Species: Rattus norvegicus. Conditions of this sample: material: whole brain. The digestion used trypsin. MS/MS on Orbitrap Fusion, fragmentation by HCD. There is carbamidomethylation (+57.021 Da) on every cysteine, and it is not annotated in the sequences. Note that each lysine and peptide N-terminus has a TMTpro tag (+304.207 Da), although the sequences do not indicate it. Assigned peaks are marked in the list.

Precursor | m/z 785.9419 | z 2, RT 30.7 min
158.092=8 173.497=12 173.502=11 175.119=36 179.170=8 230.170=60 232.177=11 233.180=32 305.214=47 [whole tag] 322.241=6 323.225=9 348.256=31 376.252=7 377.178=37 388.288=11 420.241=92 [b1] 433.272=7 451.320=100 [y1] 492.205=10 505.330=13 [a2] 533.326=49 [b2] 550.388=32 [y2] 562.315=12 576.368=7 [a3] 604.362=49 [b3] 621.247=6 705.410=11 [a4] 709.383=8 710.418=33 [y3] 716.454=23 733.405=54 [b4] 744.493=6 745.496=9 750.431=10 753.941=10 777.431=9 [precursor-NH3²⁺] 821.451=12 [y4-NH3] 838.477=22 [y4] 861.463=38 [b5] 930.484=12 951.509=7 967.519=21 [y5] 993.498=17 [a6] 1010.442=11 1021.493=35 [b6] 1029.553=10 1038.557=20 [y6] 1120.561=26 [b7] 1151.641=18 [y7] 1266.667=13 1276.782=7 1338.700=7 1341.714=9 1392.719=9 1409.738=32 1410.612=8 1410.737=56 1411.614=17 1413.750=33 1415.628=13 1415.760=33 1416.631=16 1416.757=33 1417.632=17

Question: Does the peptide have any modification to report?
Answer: No modification to report.

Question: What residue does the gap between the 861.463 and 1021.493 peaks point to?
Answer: Spacing 160.030 -> cysteine (C) with carbamidomethylation, residue mass 160.031.

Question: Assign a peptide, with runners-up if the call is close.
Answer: DLAEQCVK - confident
Probable second peptide in the scan: QEFLEEDSDR/2 at m/z 786.38, with 175.119 y1 | 377.178 y3 | 492.205 y4 | 562.315 b2 | 621.247 y5 | 709.383 b3 | 951.509 b5 | 1010.442 y8